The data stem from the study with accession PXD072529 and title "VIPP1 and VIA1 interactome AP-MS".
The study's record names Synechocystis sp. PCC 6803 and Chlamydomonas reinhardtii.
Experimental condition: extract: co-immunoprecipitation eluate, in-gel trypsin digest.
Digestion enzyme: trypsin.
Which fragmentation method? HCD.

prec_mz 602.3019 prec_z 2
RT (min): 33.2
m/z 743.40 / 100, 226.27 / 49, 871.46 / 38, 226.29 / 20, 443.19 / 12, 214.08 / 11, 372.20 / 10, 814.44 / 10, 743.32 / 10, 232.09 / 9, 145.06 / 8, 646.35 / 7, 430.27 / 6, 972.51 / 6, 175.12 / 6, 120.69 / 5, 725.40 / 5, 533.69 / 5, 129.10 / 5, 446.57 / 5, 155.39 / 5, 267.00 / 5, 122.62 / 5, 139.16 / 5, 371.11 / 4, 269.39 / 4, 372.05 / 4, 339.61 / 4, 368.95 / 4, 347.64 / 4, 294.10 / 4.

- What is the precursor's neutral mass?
  The neutral mass is 1202.589 Da, from (m/z − 1.00728) × 2.

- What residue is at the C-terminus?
  Arginine, i.e. R.

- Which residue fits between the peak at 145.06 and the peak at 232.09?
  The separation is 87.03, consistent with serine (S) at residue mass 87.03.

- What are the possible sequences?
  SGSTGAPSEAALR
Conf.: 99%
Alternative assignments: none

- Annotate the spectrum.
  145.06 (b2), 175.12 (y1), 214.08 (b3-H2O), 232.09 (b3), 372.20 (y7++), 430.27 (y4), 443.19 (b6-H2O), 646.35 (y6), 725.40 (y7-H2O), 743.40 (y7), 814.44 (y8), 871.46 (y9), 972.51 (y10)

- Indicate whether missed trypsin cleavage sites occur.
  Missed cleavages: none.

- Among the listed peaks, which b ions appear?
  b2 and b3.

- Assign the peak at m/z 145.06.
  mz=145.06; ion=b2; description=the first 2 residues (SG), charge 1+